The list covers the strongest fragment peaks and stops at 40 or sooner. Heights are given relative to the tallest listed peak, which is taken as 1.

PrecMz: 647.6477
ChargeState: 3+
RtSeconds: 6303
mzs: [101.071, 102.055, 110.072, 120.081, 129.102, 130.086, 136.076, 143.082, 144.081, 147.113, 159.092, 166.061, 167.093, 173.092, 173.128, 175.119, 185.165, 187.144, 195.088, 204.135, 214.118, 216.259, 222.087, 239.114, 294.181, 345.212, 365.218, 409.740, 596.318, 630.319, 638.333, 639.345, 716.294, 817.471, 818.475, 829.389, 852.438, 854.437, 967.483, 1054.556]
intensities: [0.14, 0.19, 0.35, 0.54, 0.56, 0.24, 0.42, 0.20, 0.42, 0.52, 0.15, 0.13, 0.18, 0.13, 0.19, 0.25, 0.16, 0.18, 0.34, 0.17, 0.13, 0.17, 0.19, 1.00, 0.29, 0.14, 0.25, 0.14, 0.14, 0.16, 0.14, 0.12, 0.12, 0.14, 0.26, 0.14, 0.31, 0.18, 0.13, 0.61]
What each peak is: y1 at 147.113, y3 at 345.212, b2 at 143.082, y1-H2O at 129.102, y1-NH3 at 130.086, imm(Q) at 101.071, imm(E) at 102.055, imm(F) at 120.081, imm(Y) at 136.076
Suggested sequence: AAEAGGAEEQYGFLTTPTK
P(correct): 0.60
Observed mass: 1939.921 Da

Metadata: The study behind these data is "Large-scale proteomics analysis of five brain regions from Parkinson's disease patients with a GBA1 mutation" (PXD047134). Organism: Homo sapiens. Conditions of this sample: material: brain tissue; clinical group: idiopathic Parkinson's disease. The proteins were cleaved with trypsin. Acquisition: HCD on Q Exactive HF.